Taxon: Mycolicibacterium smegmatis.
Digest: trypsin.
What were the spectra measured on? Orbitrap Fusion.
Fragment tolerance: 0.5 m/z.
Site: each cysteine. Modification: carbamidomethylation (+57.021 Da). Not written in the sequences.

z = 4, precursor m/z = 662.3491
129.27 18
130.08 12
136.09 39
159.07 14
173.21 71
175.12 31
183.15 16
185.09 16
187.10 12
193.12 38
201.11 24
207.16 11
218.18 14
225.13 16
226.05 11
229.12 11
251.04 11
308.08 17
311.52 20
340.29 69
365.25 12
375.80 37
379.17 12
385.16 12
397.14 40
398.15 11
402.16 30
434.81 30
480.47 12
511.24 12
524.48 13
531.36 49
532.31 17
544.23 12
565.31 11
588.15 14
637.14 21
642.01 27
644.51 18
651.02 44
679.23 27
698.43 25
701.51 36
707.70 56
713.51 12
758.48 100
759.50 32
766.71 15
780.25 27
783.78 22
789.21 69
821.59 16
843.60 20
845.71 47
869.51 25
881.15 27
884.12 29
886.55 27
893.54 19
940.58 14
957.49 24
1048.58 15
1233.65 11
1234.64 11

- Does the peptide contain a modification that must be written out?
  No.

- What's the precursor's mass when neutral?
  2645.367 Da = 4 × (m/z − 1.00728).

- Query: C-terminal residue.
  Arginine (R).

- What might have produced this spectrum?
  HSTAPQGAALQTHIYLAQGGLENLR (0.99)

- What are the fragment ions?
  imm Y = 136.09, y1 = 175.12, b2-18 = 207.16, b2 = 225.13, b3-18 = 308.08, b7^2 = 340.29, b8^2 = 375.80, b4-18 = 379.17, y3-17 = 385.16, b4 = 397.14, b4 M+1 = 398.15, y3 = 402.16, y4 = 531.36, y4 M+1 = 532.31, b13-18^2 = 642.01, y5 = 644.51, b13^2 = 651.02, b7 = 679.23, b14-18^2 = 698.43, y6 = 701.51, b14^2 = 707.70, y7 = 758.48, y7 M+1 = 759.50, b15^2 = 789.21, b9 = 821.59, b16^2 = 845.71, y8-17 = 869.51, b17^2 = 881.15, y8 = 886.55, y9 = 957.49, y11 = 1233.65

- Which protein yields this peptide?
  Cobaltochelatase, CobN subunit (cobN, A0QZ17), residues 98 to 122.

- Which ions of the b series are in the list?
  b2, b4, b7, b8, b9, b13, b14, b15, b16 and b17.

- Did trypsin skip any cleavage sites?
  No, none.

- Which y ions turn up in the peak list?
  y1, y3, y4, y5, y6, y7, y8, y9 and y11.